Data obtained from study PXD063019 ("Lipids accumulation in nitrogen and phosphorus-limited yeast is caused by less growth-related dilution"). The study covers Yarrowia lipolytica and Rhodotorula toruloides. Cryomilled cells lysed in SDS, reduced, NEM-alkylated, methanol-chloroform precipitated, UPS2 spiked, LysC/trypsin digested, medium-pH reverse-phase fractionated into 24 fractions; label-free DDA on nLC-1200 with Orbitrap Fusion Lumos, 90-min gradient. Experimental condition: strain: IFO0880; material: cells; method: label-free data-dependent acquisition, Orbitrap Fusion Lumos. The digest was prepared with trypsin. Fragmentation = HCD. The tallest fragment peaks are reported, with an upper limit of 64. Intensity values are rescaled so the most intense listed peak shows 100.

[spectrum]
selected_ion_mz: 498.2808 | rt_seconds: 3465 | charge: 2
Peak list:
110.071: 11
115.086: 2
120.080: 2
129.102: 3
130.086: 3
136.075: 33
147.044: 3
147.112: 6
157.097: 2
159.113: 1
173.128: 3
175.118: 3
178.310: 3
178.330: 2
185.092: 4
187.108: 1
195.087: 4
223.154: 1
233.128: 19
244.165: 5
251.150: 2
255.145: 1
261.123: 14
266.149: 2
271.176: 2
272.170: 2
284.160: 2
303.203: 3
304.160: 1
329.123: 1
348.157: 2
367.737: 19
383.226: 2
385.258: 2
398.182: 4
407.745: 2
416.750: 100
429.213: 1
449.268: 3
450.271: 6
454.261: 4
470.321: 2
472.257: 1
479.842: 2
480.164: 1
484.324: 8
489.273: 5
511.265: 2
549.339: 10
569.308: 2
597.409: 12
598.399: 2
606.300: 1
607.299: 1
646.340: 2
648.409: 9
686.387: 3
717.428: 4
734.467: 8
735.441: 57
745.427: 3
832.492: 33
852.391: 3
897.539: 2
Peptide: YPSVVFGVK
Estimated probability: 0.99
Competing matches: nothing close
Modifications: none
Chemical formula: C49H74N10O12
Precursor error: -1.7 ppm
Backbone bonds with an ion: 7 of 8
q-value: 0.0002
Observed mass: 994.547 Da
What each peak is:
147.112 → y(1)
303.203 → y(3)
450.271 → y(4)
549.339 → y(5)
648.409 → y(6)
735.441 → y(7)
832.492 → y(8)
416.750 → y(8) 2+
261.123 → b(2)
348.157 → b(3)
129.102 → y(1)-H2O
130.086 → y(1)-NH3
717.428 → y(7)-H2O
407.745 → y(8)-H2O 2+
429.213 → b(4)-H2O
233.128 → a(2)
489.273 → p-H2O 2+
157.097 → int. GV
159.113 → int. SV-CO
185.092 → int. PS
187.108 → int. SV
266.149 → int. PSV-H2O
284.160 → int. PSV
383.226 → int. PSVV
120.080 → immonium F
136.075 → immonium Y